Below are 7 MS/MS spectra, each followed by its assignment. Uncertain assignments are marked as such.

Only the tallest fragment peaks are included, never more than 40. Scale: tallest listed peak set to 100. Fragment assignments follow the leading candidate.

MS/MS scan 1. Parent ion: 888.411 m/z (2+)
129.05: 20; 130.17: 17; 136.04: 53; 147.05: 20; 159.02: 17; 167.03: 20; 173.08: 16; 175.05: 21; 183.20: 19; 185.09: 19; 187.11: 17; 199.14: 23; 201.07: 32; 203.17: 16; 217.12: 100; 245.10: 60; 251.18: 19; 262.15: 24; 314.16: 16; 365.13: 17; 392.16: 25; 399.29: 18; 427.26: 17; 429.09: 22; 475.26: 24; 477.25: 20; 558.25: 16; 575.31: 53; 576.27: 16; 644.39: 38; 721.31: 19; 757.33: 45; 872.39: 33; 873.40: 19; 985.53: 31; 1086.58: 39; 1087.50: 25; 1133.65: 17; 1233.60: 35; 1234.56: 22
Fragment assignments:
y1-H2O+	129.05
y1+	147.05
a2+	173.08
b2-H2O+	183.20
b2+	201.07
y2-NH3+	245.10
y2+	262.15
b4-H2O+	427.26
y5-NH3+	558.25
y5+	575.31
y5+ iso1	576.27
y6-H3PO4+	644.39
y7-H3PO4+	757.33
y8-H3PO4+	872.39
y8-H3PO4+ iso1	873.40
y9-H3PO4+	985.53
y10-H3PO4+	1086.58
y10-H3PO4+ iso1	1087.50
y11-H3PO4+	1233.60
y11-H3PO4+ iso1	1234.56
Call: LSPFFTLDLS[+79.9663]PTDDK
Confidence: 98%
Elemental formula: C78H119N16O29P; Monoisotopic mass: 1774.8066 Da; Explained intensity: 54%; Taxon: Mus musculus; Order taken from the database: L1-S2, P3-S10, P11-D13

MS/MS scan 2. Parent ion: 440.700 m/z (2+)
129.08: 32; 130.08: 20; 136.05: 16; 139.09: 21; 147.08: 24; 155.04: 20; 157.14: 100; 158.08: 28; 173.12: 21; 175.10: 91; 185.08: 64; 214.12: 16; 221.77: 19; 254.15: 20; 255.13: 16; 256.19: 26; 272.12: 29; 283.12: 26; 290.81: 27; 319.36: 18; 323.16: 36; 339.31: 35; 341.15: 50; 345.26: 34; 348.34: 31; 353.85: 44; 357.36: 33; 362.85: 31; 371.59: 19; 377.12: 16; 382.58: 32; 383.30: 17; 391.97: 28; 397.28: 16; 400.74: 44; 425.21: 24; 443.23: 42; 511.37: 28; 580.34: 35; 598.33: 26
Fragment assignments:
y1-H2O+	157.14
y1+	175.10
b3+	254.15
b4-H3PO4+	323.16
precursor-H3PO4++	391.97
Call: VPGS[+79.9663]PTSR
Confidence: 60%
Competing matches: VPGSPT[+79.9663]SR (20%); VPGSPTS[+79.9663]R (10%)

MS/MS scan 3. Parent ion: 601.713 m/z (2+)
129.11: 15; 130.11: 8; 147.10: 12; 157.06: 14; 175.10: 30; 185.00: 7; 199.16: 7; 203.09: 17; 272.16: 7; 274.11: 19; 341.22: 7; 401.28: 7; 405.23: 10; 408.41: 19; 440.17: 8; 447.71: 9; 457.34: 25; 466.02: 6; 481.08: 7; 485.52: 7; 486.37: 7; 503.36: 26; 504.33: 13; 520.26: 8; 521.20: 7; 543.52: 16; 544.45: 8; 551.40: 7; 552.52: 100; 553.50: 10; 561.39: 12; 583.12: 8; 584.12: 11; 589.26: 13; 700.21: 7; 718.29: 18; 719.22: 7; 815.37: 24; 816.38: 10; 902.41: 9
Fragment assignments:
y1-H2O+	157.06
y1+ or a2+	175.10
b2-H2O+	185.00
b2+	203.09
b3-H2O+	272.16
y3+	405.23
y7++	457.34
y4-NH3+	503.36
y4+	520.26
precursor-H3PO4++	552.52
y5-H3PO4+	589.26
b7-H3PO4+	700.21
y6-H3PO4+	718.29
y6-H3PO4+ iso1	719.22
y7-H3PO4+	815.37
y8-H3PO4+	902.41
Call: SDSPES[+79.9663]DTER
Confidence: 98%
Elemental formula: C42H68N13O26P; Monoisotopic mass: 1201.4136 Da; Explained intensity: 57%; Taxon: Mus musculus; Order taken from the database: S1-D2, P4-S6, T8-R10

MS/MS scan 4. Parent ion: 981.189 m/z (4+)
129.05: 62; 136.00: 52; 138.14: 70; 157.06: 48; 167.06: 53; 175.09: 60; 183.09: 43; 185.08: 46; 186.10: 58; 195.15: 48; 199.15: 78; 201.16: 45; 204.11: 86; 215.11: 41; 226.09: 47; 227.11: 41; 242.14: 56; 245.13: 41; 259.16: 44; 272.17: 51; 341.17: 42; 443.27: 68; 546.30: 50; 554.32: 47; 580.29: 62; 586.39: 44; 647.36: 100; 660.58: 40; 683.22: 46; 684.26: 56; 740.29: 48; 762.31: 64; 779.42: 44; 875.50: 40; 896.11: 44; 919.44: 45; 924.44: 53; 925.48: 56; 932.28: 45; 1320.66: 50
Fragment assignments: -
Call: not identified

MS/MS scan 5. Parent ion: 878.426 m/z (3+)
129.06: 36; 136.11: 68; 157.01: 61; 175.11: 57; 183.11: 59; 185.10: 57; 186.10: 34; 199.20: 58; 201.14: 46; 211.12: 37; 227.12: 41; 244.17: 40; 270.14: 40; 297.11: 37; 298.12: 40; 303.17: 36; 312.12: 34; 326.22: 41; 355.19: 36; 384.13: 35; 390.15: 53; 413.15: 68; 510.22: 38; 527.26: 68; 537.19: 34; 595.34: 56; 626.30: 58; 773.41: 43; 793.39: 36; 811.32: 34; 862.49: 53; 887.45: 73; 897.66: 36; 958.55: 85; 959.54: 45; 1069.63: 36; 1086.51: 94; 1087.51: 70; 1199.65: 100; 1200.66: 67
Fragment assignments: -
Call: no reliable match

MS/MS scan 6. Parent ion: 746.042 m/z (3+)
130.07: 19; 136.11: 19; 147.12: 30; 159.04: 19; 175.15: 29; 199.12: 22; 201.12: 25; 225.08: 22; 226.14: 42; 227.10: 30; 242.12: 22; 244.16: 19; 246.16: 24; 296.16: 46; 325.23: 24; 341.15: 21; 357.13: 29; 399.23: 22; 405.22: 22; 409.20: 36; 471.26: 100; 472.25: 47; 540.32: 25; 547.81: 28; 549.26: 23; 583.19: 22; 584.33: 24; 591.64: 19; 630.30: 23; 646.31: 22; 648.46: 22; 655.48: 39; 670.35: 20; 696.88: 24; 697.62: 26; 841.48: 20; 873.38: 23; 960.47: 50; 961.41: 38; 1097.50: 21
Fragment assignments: -
Call: no peptide assigned

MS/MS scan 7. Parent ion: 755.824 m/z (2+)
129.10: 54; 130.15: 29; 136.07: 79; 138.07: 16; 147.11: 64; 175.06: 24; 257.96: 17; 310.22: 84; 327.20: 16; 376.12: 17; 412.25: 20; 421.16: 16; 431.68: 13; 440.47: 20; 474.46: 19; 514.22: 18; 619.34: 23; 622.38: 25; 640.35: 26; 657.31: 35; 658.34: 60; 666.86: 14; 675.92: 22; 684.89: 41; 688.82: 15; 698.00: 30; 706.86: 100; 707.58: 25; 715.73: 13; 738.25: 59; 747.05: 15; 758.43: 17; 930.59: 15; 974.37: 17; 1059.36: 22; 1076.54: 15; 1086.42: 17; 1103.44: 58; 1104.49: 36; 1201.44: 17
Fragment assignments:
a1+	129.10
Y immonium	136.07
y1+	147.11
y2+ or a2+	310.22
b3-H3PO4+	327.20
y3-H2O+	421.16
b4-H3PO4+	440.47
precursor-H3PO4++	706.86
precursor-H2O++	747.05
b8-H3PO4+	758.43
b10-H3PO4+	974.37
y10+	1086.42
b11-H3PO4+	1103.44
b11-H3PO4+ iso1	1104.49
b11+	1201.44
Call: RT[+79.9663]SIGSSSSEEYK
Confidence: 75%
Competing matches: RTS[+79.9663]IGSSSSEEYK (15%)
Taxon: Mus musculus

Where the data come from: Sampled organism(s): Mus musculus. Instrument | Orbitrap Fusion Lumos. Fragments were measured at unit resolution, so match them within 0.5 m/z.